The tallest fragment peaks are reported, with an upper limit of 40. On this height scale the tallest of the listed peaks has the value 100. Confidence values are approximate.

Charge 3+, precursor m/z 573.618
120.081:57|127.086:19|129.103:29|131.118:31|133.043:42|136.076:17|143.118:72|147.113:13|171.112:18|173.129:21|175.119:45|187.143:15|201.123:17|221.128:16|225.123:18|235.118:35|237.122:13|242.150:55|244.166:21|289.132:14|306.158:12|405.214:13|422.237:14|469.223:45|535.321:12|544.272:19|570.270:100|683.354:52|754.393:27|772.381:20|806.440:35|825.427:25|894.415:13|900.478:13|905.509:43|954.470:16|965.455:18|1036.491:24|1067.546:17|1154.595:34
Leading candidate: GLC(cam)PHSIEAALTYMR
Est. probability: 99%
Modifications: carbamidomethylation on C3
Chemical formula: C74H119N21O22S2
Calculated monoisotopic mass: 1717.8280 Da
Cleavages seen: 11 of 14
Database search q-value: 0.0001
From protein: MACPF domain-containing protein (DPMN_076564, A0A9D3YNB1)
Species: Dreissena polymorpha
Matched peaks:
y1 +R 175.12
y2 +M 306.16
y3 +Y 469.22
y3^2 235.12
y4 +T 570.27
y5 +L 683.35
y6 +A 754.39
y7 +A 825.43
y8 +E 954.47
y9 +I 1067.55
y10 +S 1154.60
b2 +GL 171.11
b8 894.42
b9 +A 965.46
b10 +A 1036.49
y2-17 289.13
a2 143.12
int. SI-28 173.13
int. SI 201.12
immonium C(cam) 133.04
immonium Y 136.08

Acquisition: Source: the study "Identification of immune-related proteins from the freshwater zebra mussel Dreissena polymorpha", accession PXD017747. The specimen is from Dreissena polymorpha. Proteins were digested with trypsin. Note that the instrument was Q Exactive HF.